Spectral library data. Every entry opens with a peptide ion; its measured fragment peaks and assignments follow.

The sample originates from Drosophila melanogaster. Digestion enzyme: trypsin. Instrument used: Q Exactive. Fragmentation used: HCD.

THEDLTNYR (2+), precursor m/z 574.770
83.061|2 84.045|7[imm E-H2O] 84.081|7 86.097|11[imm L/I] 86.817|2 87.056|3[imm N]
88.040|4[imm D] 92.226|3 93.045|2 95.061|2 101.071|2 101.154|3
101.161|3 101.272|2 102.055|2[imm E] 108.056|4 110.064|2 110.072|61[imm H]
112.087|2[imm R-NH3] 116.071|2 122.071|10 126.055|4 126.092|4 129.102|6
130.086|4 136.076|6[imm Y] 138.066|4 147.113|7 149.024|3 150.066|7
158.093|5[y1-NH3] 166.061|18 166.098|5 167.093|38 171.076|5 175.119|20[y1]
178.061|8 189.087|2 193.109|6 194.093|2 195.088|54 195.106|2
199.071|3 204.077|8 211.119|16[a2] 221.103|14[b2-H2O] 222.087|23 239.114|100[b2]
245.079|2[int ED] 249.098|4[int HE-H2O] 250.119|2[int NY-CO] 251.151|2 260.195|2 262.140|3
267.108|10[int HE] 278.114|2[int NY] 296.125|2 303.214|5 306.118|2 321.155|7[y2-NH3]
332.135|3 338.182|6[y2] 350.145|4[b3-H2O] 368.156|16[b3] 382.138|4[int HED] 398.168|2
398.214|3 418.171|2 435.194|6[y3-NH3] 452.226|5[y3] 454.230|3 483.182|8[b4]
488.309|2 489.280|2 506.234|6 507.248|2 515.241|3[y8-H2O²⁺] 515.733|2[y8-NH3²⁺]
519.220|2 520.232|2 524.246|42[y8²⁺] 529.239|2 535.241|5 544.248|6
548.244|5 553.271|16[y4] 565.769|2[precursor-H2O²⁺] 566.261|5[precursor-NH3²⁺] 596.268|3[b5] 633.331|5
666.244|2 666.357|42[y5] 725.414|2 764.361|2[y6-NH3] 781.384|48[y6] 803.430|3
833.375|2 892.415|11[y7-H2O] 910.427|95[y7] 1047.480|2[y8]
Confidence: 0.99

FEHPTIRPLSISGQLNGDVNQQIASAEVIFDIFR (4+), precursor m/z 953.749
262.148|8 301.191|7 320.107|7 322.188|9[y2] 325.187|8 342.202|43[int EVI]
345.215|8 348.187|16 376.190|9 386.163|7[int NGDV] 396.164|8[b3-H2O] 410.092|7
414.175|41[b3] 435.270|28[y3] 441.268|24 453.963|7 458.212|7 466.246|14
550.298|22[y4] 575.315|23 603.320|14 689.880|10[b12²⁺] 697.366|41[y5] 758.401|15
768.721|9[b21³⁺] 769.068|12 769.403|22 782.412|28[b14²⁺] 789.439|12 805.738|14
810.451|53[y6] 811.438|23 811.745|23 812.418|14 816.916|9 817.446|11
838.952|43[b15²⁺] 843.953|10 848.404|11 849.789|11 895.974|13[b16²⁺] 909.515|24[y7]
910.512|29 932.460|10 948.471|13 973.482|20[b18-NH3²⁺] 982.003|39[b18²⁺] 982.500|54[b18²⁺ iso1]
1010.526|13 1032.040|35 1033.525|14 1038.556|55[y8] 1088.556|15[b20²⁺] 1109.599|29[y9]
1110.584|15 1112.054|11 1120.537|20 1132.505|11 1153.086|11 1196.621|48[y10]
1197.630|52[y10 iso1] 1216.616|29[b22²⁺] 1233.626|13 1267.659|100[y11] 1291.683|13 1332.643|14
1377.763|12 1380.733|44[y12] 1381.763|34 1382.708|14 1550.818|16 1763.944|11
Confidence: 0.99